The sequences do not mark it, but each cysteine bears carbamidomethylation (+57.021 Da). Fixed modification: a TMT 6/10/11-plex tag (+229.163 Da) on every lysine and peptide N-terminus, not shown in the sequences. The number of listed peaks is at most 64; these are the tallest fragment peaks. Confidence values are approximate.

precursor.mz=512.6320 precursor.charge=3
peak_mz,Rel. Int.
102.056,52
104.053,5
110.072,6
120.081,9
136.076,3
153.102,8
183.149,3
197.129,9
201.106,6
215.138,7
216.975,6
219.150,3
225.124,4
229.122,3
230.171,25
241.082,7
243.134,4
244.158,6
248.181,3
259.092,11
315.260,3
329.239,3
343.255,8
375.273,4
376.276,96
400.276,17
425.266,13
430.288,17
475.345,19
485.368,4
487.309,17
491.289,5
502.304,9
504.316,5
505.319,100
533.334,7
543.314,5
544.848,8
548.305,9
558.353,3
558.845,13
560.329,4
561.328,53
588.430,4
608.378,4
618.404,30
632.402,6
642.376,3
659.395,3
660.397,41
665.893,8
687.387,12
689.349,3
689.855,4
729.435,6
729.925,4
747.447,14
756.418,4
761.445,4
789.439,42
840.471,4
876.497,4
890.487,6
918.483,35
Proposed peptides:
- ISMVEELEK | 0.99
Precursor error: +3.9 ppm | Share of listed intensity explained: 73% | Bonds covered: 8 of 8 | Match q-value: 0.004 | Measured neutral mass: 1534.874 Da
Fragment annotation: 102.056 is imm(E), 104.053 is imm(M), 215.138 is EL-28 internal, 225.124 is EL-18 internal, 230.171 is intact tag, 241.082 is EE-18 internal, 243.134 is EL internal, 244.158 is y2-18^2, 259.092 is EE internal, 315.260 is a1, 343.255 is b1, 376.276 is y1, 430.288 is b2, 487.309 is y2-18, 505.319 is y2, 533.334 is a3, 543.314 is b3-18, 561.328 is b3, 618.404 is y3, 632.402 is a4, 660.397 is b4, 729.435 is y4-18, 747.447 is y4, 761.445 is a5, 789.439 is b5, 876.497 is y5, 890.487 is a6, 918.483 is b6

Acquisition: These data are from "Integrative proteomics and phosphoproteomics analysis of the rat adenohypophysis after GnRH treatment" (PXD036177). Organism: Rattus norvegicus. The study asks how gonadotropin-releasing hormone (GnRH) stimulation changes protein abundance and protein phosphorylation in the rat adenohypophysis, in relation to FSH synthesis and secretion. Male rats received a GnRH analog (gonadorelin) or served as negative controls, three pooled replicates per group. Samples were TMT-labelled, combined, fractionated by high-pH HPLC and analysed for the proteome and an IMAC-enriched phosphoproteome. Sample details: material: adenohypophysis; multiplexed conditions: negative control and GnRH (gonadorelin) treated. Digested with trypsin. Spectra were acquired by HCD fragmentation; the instrument was Q Exactive HF.